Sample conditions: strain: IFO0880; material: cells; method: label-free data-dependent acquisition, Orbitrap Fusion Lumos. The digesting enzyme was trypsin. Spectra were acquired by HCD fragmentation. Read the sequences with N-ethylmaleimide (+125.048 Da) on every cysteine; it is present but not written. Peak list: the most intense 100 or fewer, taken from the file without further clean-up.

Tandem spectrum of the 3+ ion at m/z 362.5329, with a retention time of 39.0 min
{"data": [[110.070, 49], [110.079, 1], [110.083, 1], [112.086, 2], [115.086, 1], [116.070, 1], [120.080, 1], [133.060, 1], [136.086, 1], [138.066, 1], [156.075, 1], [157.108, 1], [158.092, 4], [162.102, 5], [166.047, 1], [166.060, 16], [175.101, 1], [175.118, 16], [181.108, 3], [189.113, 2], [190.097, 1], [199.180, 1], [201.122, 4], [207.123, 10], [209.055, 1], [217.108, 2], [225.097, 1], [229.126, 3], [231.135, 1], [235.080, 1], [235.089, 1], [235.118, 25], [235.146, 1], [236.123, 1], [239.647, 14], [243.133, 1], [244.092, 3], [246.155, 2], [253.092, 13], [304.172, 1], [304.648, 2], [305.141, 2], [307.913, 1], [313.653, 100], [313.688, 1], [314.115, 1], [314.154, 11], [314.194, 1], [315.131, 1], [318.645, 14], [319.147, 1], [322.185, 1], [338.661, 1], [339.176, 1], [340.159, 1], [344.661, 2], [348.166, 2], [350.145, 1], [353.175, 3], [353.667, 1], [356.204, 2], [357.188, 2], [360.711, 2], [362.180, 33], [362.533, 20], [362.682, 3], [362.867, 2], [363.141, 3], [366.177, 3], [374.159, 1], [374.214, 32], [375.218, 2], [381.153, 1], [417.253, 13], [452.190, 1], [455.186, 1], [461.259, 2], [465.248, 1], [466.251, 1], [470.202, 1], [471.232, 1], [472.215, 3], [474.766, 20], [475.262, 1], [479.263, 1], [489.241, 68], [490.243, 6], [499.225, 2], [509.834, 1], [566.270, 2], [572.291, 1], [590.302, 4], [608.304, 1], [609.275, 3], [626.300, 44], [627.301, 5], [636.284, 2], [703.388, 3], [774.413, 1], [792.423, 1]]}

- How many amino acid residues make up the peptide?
  8 residues long.

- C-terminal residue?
  R = arginine.

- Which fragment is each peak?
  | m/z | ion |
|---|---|
| 175.118 | y1 |
| 239.647 | y3^2 |
| 304.172 | y4^2 |
| 360.711 | y5^2 |
| 417.253 | y6^2 |
| 474.766 | y7^2 |
| 253.092 | b2 |
| 366.177 | b3 |
| 479.263 | b4 |
| 608.304 | b5 |
| 157.108 | y1-H2O |
| 158.092 | y1-NH3 |
| 314.194 | y2-NH3 |
| 461.259 | y3-NH3 |
| 231.135 | y3-NH3^2 |
| 703.388 | y5-NH3 |
| 466.251 | y7-NH3^2 |
| 235.080 | b2-H2O |
| 348.166 | b3-H2O |
| 225.097 | a2 |
| 362.533 | prec^3 |
| 110.070 | imm H |
| 112.086 | imm R-NH3 |
| 120.080 | imm F |
| 362.867 | prec^3 iso1 |

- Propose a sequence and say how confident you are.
  HDLLEFRR (prob. 0.99)